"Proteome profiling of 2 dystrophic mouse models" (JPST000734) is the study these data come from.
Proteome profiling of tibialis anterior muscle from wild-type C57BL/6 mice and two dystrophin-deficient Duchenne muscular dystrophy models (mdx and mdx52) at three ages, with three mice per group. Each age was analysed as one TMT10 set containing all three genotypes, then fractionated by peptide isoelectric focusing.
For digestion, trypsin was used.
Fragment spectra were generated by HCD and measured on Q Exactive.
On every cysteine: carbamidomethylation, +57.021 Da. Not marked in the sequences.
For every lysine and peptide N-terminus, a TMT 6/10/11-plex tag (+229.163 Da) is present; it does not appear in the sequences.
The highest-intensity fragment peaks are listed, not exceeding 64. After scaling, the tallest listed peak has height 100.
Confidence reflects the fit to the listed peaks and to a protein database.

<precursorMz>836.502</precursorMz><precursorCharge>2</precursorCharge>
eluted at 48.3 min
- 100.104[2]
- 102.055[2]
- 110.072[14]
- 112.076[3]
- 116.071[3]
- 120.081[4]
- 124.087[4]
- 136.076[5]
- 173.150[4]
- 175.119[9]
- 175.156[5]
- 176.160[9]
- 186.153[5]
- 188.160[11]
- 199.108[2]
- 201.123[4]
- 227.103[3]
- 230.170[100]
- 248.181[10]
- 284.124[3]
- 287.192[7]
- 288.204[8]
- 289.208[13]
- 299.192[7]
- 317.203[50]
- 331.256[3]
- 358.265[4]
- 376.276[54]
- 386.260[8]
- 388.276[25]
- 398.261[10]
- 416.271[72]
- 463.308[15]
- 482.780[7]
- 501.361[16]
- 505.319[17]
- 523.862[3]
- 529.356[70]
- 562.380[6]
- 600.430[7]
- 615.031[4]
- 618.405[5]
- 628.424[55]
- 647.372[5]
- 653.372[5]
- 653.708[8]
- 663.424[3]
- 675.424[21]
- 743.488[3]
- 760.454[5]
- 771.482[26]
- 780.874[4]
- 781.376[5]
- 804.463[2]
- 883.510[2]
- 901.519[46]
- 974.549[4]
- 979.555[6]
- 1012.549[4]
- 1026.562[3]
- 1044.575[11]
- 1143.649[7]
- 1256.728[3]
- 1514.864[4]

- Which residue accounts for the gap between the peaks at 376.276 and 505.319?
  The two peaks differ by 129.043; this matches glutamate (E), residue mass 129.043.

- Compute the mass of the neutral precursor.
  1670.989 Da, calculated as (m/z − 1.00728) × 2.

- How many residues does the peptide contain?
  It has 11 residues.

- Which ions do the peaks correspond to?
  102.055 [imm. E], 199.108 [int PE-CO], 227.103 [int PE], 230.170 [intact tag], 284.124 [int PEG], 289.208 [a1], 317.203 [b1], 358.265 [y1-H2O], 376.276 [y1], 388.276 [a2], 398.261 [b2-H2O], 416.271 [b2], 501.361 [a3], 505.319 [y2], 529.356 [b3], 600.430 [a4], 618.405 [y3], 628.424 [b4], 675.424 [y4], 743.488 [a5], 771.482 [b5], 804.463 [y5], 883.510 [y6-H2O], 901.519 [y6], 1026.562 [y7-H2O], 1044.575 [y7], 1143.649 [y8], 1256.728 [y9]

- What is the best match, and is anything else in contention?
  SVIVE[Methyl]PEGIEK
Assignment confidence: 0.90

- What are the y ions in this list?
  y1, y2, y3, y4, y5, y6, y7, y8 and y9.

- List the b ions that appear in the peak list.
  b1, b2, b3, b4 and b5.